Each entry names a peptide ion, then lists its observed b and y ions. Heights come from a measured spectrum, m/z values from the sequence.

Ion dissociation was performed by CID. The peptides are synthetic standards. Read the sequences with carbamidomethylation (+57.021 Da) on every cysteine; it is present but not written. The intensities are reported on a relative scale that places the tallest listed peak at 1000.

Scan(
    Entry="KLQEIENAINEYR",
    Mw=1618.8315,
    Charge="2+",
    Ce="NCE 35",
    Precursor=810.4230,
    data=[(1008.4745,1000,"y8"),(879.4319,806,"y7"),(581.2678,717,"y4"),(338.1823,689,"y2"),(1121.5586,635,"y9"),(694.3519,621,"y5"),(765.3890,583,"y6"),(741.4141,282,"b6"),(612.3715,280,"b5"),(1282.6637,265,"b11"),(1250.6012,253,"y10"),(467.2249,212,"y3"),(926.4942,177,"b8"),(371.2107,169,"b6(2+)"),(242.1863,163,"b2"),(1039.5782,160,"b9"),(499.2875,152,"b4"),(1378.6598,150,"y11"),(723.3672,127,"b12(2+)"),(689.8335,113,"y11(2+)"),(577.3142,86,"b10(2+)"),(1153.6212,76,"b10"),(370.2449,72,"b3"),(428.2322,43,"b7(2+)"),(383.1981,36,"y6(2+)"),(440.2196,34,"y7(2+)"),(855.4570,33,"b7"),(1491.7438,24,"y12"),(625.8042,24,"y10(2+)"),(561.2829,22,"y9(2+)"),(520.2928,20,"b9(2+)")]
)

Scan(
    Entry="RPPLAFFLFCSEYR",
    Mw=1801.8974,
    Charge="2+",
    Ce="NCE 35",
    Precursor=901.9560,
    data=[(1465.7296,1000,"b12"),(823.9054,951,"y13(2+)"),(1646.8036,592,"y13"),(338.1823,528,"y2"),(1089.6244,250,"b9"),(942.5560,230,"b8"),(861.3560,196,"y6"),(1549.7509,194,"y12"),(1628.7930,192,"b13"),(1268.5769,161,"y9"),(1121.5084,152,"y8"),(829.4719,150,"b7"),(1249.6550,136,"b10"),(1339.6140,134,"y10"),(714.2875,100,"y5"),(974.4400,100,"y7"),(682.4035,92,"b6"),(1336.6871,78,"b11"),(545.3159,70,"b9(2+)"),(471.7816,68,"b8(2+)"),(1452.6980,64,"y11"),(814.9001,63,"b13(2+)"),(535.3351,59,"b5"),(775.3790,55,"y12(2+)"),(554.2569,52,"y4"),(415.2396,46,"b7(2+)"),(625.3312,42,"b10(2+)"),(464.2980,34,"b4"),(733.3685,28,"b12(2+)"),(487.7237,26,"y7(2+)"),(467.2249,20,"y3"),(726.8527,19,"y11(2+)"),(668.8472,14,"b11(2+)"),(351.2139,14,"b3"),(670.3106,6,"y10(2+)"),(254.1611,6,"b2"),(561.2579,3,"y8(2+)")]
)

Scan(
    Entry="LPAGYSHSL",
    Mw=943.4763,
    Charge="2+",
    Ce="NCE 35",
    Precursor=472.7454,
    data=[(416.2034,1000,"y8(2+)"),(407.1981,316,"b8(2+)"),(734.3468,201,"y7"),(726.3569,104,"b7"),(663.3097,86,"y6"),(211.1441,64,"b2"),(831.3995,61,"y8"),(363.6821,44,"b7(2+)"),(443.2249,38,"y4"),(219.1339,36,"y2"),(282.1812,27,"b3"),(367.6770,27,"y7(2+)"),(606.2882,26,"y5"),(339.2027,20,"b4"),(502.2660,15,"b5"),(813.3890,12,"b8"),(589.2980,9,"b6"),(356.1928,8,"y3"),(332.1585,4,"y6(2+)"),(303.6477,4,"y5(2+)"),(222.1161,1,"y4(2+)")]
)

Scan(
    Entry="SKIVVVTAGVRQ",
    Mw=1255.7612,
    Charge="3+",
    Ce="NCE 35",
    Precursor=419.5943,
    data=[(459.2674,1000,"y4"),(399.7578,815,"b8(2+)"),(555.8533,488,"b11(2+)"),(316.1797,422,"y6(2+)"),(402.2459,339,"y3"),(477.8028,336,"b10(2+)"),(626.4236,241,"b6"),(265.6559,222,"y5(2+)"),(364.2393,215,"b7(2+)"),(530.3045,211,"y5"),(428.2686,148,"b9(2+)"),(428.2867,148,"b4"),(313.7154,145,"b6(2+)"),(631.3522,140,"y6"),(727.4713,135,"b7"),(527.3552,113,"b5"),(365.7140,94,"y7(2+)"),(303.1775,78,"y2"),(147.0764,66,"y1"),(216.1343,54,"b2"),(230.1373,26,"y4(2+)"),(329.2183,18,"b3"),(855.5298,13,"b9"),(521.3244,11,"y10(2+)"),(264.1812,10,"b5(2+)"),(798.5084,8,"b8"),(585.3719,4,"y11(2+)"),(152.0924,3,"y2(2+)"),(165.1128,3,"b3(2+)"),(730.4206,2,"y7")]
)

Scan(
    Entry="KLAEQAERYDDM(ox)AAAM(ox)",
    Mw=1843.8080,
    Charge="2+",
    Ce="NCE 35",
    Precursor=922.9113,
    data=[(840.3883,1000,"b15(2+)"),(804.8698,640,"b14(2+)"),(1204.4609,245,"y10"),(1204.5957,245,"b10"),(1319.6227,219,"b11"),(858.8638,205,"y15(2+)"),(769.3512,157,"b13(2+)"),(770.4043,59,"b7"),(641.2269,57,"y6"),(641.3617,57,"b6"),(1075.4183,55,"y9"),(526.2000,52,"y5"),(1089.5687,49,"b9"),(1608.7323,43,"b14"),(733.8326,42,"b12(2+)"),(1466.6581,39,"b12"),(1537.6952,34,"b13"),(1403.5566,32,"y12"),(1275.4980,29,"y11"),(379.1646,24,"y4"),(660.3149,24,"b11(2+)"),(1603.6364,21,"y14"),(756.2538,16,"y7"),(766.8032,16,"y13(2+)"),(442.2660,16,"b4"),(926.5054,15,"b8"),(1679.7694,14,"b15"),(1532.5992,14,"y13"),(308.1275,13,"y3"),(602.7341,9,"y10(2+)"),(602.8015,9,"b10(2+)"),(570.3246,9,"b5"),(1716.7203,7,"y15"),(313.2234,6,"b3"),(802.3218,5,"y14(2+)"),(638.2526,4,"y11(2+)"),(538.2128,2,"y9(2+)")]
)